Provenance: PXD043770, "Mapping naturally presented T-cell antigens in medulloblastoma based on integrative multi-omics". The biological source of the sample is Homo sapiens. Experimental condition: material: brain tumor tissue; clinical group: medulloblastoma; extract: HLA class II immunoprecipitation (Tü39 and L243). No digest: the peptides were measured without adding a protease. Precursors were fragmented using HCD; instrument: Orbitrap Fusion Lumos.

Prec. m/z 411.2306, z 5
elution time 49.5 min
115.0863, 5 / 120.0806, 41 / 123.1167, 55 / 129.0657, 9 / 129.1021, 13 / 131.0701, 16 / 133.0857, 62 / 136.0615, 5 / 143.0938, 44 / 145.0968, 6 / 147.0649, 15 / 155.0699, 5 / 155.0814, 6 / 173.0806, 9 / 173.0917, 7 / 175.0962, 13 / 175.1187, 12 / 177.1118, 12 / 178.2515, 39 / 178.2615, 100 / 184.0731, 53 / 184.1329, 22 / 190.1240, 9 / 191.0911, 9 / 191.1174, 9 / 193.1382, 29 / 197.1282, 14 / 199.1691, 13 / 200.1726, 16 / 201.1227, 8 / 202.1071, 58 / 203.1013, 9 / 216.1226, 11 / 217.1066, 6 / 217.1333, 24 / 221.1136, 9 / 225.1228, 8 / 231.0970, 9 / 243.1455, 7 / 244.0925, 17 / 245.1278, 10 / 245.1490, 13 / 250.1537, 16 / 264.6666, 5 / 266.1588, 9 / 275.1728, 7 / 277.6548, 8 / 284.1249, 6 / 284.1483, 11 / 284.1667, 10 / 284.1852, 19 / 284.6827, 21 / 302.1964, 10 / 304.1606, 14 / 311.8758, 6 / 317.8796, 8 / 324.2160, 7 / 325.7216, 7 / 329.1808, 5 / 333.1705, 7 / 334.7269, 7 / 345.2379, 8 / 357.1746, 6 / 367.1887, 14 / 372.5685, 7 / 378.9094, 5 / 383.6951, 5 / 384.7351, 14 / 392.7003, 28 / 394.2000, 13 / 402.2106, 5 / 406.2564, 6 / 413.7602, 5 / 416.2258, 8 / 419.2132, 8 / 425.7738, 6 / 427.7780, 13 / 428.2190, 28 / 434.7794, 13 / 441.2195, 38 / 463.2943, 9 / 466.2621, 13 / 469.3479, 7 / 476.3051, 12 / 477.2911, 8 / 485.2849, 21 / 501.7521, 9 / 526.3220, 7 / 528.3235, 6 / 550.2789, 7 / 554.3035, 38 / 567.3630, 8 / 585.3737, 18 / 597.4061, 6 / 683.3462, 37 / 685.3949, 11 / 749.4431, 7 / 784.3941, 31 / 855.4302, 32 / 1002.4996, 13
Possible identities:
#1 AGDLQKKLVPFATELHER, secure
Monoisotopic mass: 2051.1164 Da
Mass error: +0.1 ppm
Intensity explained: 29%
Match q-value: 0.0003
From protein: Apolipoprotein A-IV (APOA4, P06727)
Position in protein: 73-90
Order not shown by the fragments: A1-G2, Q5-V9
Interpreted peaks:
| m/z | ion |
|---|---|
| 120.0806 | imm(F) |
| 129.0657 | b2 |
| 175.1187 | y1 |
| 221.1136 | y3²⁺ |
| 244.0925 | b3 |
| 277.6548 | y4²⁺ |
| 304.1606 | y2 |
| 329.1808 | a4 |
| 333.1705 | y5-H2O²⁺ |
| 357.1746 | b4 |
| 367.1887 | y9³⁺ |
| 383.6951 | y6-H2O²⁺ |
| 392.7003 | y6²⁺ |
| 419.2132 | y7-H2O²⁺ |
| 428.2190 | y7²⁺ |
| 441.2195 | y3 |
| 469.3479 | int KKLV |
| 477.2911 | b9²⁺ |
| 501.7521 | y8²⁺ |
| 550.2789 | y9²⁺ |
| 554.3035 | y4 |
| 683.3462 | y5 |
| 685.3949 | b13²⁺ |
| 784.3941 | y6 |
| 855.4302 | y7 |
| 1002.4996 | y8 |